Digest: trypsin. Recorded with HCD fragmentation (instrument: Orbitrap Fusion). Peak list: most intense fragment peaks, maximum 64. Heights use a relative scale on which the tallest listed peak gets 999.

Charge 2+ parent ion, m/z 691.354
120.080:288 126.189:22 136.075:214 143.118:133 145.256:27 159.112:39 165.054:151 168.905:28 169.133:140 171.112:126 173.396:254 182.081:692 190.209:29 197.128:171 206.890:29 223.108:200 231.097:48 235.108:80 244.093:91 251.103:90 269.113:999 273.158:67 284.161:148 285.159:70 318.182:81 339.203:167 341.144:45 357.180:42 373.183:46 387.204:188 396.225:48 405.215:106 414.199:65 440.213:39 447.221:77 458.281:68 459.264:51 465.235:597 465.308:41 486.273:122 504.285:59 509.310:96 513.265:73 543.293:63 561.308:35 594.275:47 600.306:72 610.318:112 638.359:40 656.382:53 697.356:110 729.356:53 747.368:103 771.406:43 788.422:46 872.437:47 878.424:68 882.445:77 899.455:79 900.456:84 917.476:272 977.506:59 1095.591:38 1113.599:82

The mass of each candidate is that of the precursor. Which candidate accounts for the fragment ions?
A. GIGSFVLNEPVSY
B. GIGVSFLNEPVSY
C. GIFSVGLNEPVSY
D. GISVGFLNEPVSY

Candidate C. Matched b and y ion counts: 9 for A, 9 for B, 14 for C and 9 for D.

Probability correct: 0.99
Annotation: 269.113 (y2), 182.081 (y1), 465.235 (y4), 120.080 (imm(F)), 917.476 (b9), 136.075 (imm(Y)), 387.204 (b4-H2O), 197.128 (internal PV), 284.161 (internal PVS), 169.133 (internal PV-CO), 143.118 (a2), 171.112 (b2), 486.273 (b5-H2O), 405.215 (b4), 244.093 (internal NE), 251.103 (y2-H2O), 900.456 (b9-NH3), 1113.599 (b11), 318.182 (b3), 235.108 (internal FS), 899.455 (b9-H2O), 447.221 (y4-H2O), 878.424 (y8), 414.199 (internal GLNE), 543.293 (b6-H2O), 977.506 (y9), 504.285 (b5), 656.382 (b7-H2O), 594.275 (y5), 788.422 (b8), 341.144 (internal NEP), 771.406 (b8-NH3), 357.180 (internal LNE), 440.213 (internal NEPV), 1095.591 (b11-H2O), 561.308 (b6)